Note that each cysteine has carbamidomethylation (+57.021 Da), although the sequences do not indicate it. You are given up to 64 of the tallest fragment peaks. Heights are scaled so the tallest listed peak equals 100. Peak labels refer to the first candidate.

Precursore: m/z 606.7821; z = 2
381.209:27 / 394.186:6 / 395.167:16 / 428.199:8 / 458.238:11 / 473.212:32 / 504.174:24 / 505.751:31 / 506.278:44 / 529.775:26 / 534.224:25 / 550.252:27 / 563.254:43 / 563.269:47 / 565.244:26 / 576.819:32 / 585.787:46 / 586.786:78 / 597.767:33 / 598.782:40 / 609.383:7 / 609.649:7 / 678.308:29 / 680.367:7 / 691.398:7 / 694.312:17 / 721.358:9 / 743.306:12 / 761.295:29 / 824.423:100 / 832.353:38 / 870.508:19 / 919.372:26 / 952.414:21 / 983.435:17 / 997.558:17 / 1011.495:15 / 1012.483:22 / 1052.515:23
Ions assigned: 381.209 y3, 824.423 y7, 505.751 y8++, 563.269 y9++, 504.174 b4, 761.295 b6, 832.353 b7, 743.306 b6-H2O, 597.767 p-H2O++
Assignment: SDWDKEAFSK (0.99)
Formula: C54H77N13O19; Monoisotopic mass: 1211.5459 Da; Intensity explained: 33%; Bond coverage: 6 of 9; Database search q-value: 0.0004; Source protein: Peptidase S45, penicillin amidase (Fjoh_0502, A5FMN7); Species: Flavobacterium johnsoniae; Residues whose order the peaks leave open: K5-E6, F8-K10

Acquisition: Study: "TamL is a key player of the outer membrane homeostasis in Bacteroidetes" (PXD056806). Biological source: Flavobacterium johnsoniae. Sample conditions: medium: CYE medium. The sample was digested using trypsin. Instrument used: timsTOF Pro.